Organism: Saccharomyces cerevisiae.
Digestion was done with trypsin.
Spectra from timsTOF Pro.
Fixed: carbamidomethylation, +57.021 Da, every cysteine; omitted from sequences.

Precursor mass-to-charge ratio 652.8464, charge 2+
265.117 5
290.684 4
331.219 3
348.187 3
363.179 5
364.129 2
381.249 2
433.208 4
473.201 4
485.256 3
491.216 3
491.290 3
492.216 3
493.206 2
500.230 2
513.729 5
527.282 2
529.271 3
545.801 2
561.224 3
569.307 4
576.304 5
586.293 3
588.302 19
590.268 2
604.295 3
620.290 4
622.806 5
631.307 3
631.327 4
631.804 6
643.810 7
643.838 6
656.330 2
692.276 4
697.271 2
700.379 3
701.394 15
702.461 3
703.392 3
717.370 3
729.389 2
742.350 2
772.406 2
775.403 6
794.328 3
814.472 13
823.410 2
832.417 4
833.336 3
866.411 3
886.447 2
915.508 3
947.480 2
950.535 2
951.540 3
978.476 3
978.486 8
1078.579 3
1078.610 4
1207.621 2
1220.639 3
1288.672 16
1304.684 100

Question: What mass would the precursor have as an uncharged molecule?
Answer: Evaluating 2 × (m/z − 1.00728) gives 1303.678 Da.

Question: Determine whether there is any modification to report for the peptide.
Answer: No.

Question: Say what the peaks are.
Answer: y_5 = 588.302, y_6 = 701.394, y_7 = 814.472, y_8 = 915.508, y_9 = 1078.579, y_10 = 1207.621, b_4 = 491.216, b_5 = 604.295, b_6 = 717.370, b_4-H2O = 473.201, b_5-H2O = 586.293, prec-H2O^2 = 643.838

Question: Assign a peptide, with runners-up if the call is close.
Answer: PEYTLLADNIR, probability 99%

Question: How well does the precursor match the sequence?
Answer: Taking 652.8459 as the calculated m/z, the error equals +0.8 ppm.

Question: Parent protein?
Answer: Polyamine transporter TPO5 (TPO5, P36029), residues 2 to 12.

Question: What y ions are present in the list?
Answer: y5, y6, y7, y8, y9 and y10.